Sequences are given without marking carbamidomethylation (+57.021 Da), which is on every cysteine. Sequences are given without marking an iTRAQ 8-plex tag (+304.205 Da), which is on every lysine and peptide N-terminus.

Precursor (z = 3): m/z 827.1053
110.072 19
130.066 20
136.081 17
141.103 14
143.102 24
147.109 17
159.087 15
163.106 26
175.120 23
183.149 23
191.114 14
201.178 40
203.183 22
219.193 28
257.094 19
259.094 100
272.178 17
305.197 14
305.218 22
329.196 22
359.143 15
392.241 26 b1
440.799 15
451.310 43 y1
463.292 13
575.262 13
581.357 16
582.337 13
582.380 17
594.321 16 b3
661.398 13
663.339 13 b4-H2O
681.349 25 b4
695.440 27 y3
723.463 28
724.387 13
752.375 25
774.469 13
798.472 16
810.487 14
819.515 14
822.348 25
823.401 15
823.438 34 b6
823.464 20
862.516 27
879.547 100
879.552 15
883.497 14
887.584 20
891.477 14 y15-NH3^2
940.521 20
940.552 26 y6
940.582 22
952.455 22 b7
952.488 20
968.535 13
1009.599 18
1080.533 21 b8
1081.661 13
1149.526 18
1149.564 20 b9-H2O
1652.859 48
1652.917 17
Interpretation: SAMSAAEQSLSTAGSTLMK [0.99]
Mods: only the fixed ones; Molecular formula: C89[13C]14H179N27[15N]2O36S2; Calculated mass: 2478.2919 Da; Error: +0.9 ppm; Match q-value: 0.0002; Order taken from the database: A2-M3, S9-A13, G14-T16, L17-M18

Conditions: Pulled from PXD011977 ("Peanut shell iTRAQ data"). Sampled organism(s): Arachis hypogaea. Conditions of this sample: run type: fraction series; material: shell; extract: high-pH reversed-phase peptide fraction; itraq channels: mixed treatment conditions. Protein cleavage by trypsin. Source instrument: TripleTOF 5600.